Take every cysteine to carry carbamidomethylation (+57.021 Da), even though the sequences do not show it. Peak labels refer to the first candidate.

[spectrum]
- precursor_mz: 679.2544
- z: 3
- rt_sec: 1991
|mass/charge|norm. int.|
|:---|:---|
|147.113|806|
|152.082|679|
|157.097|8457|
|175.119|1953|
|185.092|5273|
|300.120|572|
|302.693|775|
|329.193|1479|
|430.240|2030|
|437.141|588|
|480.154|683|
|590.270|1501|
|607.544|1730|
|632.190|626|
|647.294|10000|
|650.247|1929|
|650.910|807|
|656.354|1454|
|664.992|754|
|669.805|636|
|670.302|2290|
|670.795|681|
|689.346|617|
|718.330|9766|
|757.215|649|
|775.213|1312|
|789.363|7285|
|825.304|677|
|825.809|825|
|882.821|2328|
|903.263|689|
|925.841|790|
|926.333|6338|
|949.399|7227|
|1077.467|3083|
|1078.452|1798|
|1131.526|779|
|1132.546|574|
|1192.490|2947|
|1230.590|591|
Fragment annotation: 157.097 (a2); 175.119 (y1); 185.092 (b2); 300.120 (int PSD); 329.193 (y3); 430.240 (y4); 480.154 (b8^2+); 590.270 (y5); 647.294 (y6); 650.247 (y17^3+); 718.330 (y7); 789.363 (y8); 825.304 (y14^2+); 825.809 (y14^2+ M+1); 882.821 (y15^2+); 926.333 (y16^2+); 949.399 (y9); 1077.467 (y10); 1192.490 (y11)
ID: SPSDCCHN(+0.98)QCAAGCTGPR
Confidence: 80%
Other possibilities: SPSDCCHNQ(+0.98)CAAGCTGPR [15%]
These differ only in where the modification sits.
Protein match: Epidermal growth factor receptor (EGFR, P00533) | Species: Homo sapiens | Neutral mass: 2034.741 Da

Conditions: The sample was sourced from Homo sapiens. The sample: strain: OVISE; material: cultured cells; genotype: ARID1A mutant with tet-inducible wild-type ARID1A; treatment: vehicle (DMSO); time: 96 h; medium: RPMI 1640 with 10% fetal calf serum. For digestion, trypsin was used. MS/MS fragmentation: HCD.